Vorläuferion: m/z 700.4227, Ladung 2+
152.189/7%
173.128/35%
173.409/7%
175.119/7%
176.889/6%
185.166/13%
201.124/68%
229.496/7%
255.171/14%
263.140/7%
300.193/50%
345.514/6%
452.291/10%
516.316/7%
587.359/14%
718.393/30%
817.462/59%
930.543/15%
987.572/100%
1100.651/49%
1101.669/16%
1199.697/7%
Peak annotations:
y1 +R 175.12
y4 +EVL 516.32
y5 +A 587.36
y6 +M 718.39
y7 +V 817.46
y8 +I 930.54
y9 +G 987.57
y10 +I 1100.65
b2 +SL 201.12
b3 +V 300.19
b5-H2O 452.29
a2 173.13
Best candidate: SLVIGIVMAEVLR
Assignment confidence: near certain
Next best: none
Mods: none; Monoisotopic mass: 1398.8269 Da; Matched intensity: 83%; Backbone bonds with an ion: 9 of 12; Observed mass: 1398.831 Da; Order taken from the database: S1-L2, E10-L12

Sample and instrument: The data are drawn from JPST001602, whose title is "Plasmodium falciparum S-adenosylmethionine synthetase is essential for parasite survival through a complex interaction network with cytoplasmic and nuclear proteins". The sample: organism: Plasmodium falciparum; strain: NF54; extract: streptavidin pull-down of biotinylated proteins; method: nanoLC-MS/MS Orbitrap Exploris 480 DDA positive mode. For digestion, trypsin was used. Spectra were acquired by HCD fragmentation.